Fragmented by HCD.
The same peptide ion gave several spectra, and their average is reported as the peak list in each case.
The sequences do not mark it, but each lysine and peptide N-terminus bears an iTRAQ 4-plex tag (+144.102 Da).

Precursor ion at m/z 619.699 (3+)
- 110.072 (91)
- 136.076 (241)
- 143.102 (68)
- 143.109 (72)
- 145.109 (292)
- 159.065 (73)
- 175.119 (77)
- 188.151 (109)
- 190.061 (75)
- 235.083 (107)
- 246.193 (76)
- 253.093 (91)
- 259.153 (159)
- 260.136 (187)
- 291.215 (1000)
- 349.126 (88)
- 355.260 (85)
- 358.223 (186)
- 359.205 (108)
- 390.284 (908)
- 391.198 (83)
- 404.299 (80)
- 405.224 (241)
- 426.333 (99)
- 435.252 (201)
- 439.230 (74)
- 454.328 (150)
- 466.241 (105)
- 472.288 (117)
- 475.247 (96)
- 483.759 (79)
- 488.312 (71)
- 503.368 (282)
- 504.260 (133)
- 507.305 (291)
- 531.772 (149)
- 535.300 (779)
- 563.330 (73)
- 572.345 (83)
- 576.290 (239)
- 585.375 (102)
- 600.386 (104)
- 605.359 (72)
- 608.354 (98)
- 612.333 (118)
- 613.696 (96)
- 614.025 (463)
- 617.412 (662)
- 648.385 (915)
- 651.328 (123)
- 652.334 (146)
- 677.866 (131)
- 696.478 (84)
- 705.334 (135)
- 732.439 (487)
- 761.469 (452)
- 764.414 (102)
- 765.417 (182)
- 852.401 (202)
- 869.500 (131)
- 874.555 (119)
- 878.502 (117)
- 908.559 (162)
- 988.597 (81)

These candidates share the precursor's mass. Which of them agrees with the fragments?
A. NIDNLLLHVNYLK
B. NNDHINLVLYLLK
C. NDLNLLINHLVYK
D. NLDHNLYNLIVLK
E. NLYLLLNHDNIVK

E, which is NLYLLLNHDNIVK.

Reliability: 99%
Interpreted peaks:
110.072,immonium H
136.076,immonium Y
145.109,cleaved tag
253.093,int(HD)
259.153,b1
291.215,y1
390.284,y2
435.252,y6(2+)
483.759,y7-NH3(2+)
503.368,y3
507.305,a3
535.300,b3
563.330,b8(2+)
600.386,y4-NH3
605.359,y9(2+)
612.333,b9-NH3(2+)
613.696,parent-H2O(3+)
614.025,parent-NH3(3+)
617.412,y4
648.385,b4
677.866,b10(2+)
732.439,y5
761.469,b5
869.500,y6
874.555,b6
988.597,b7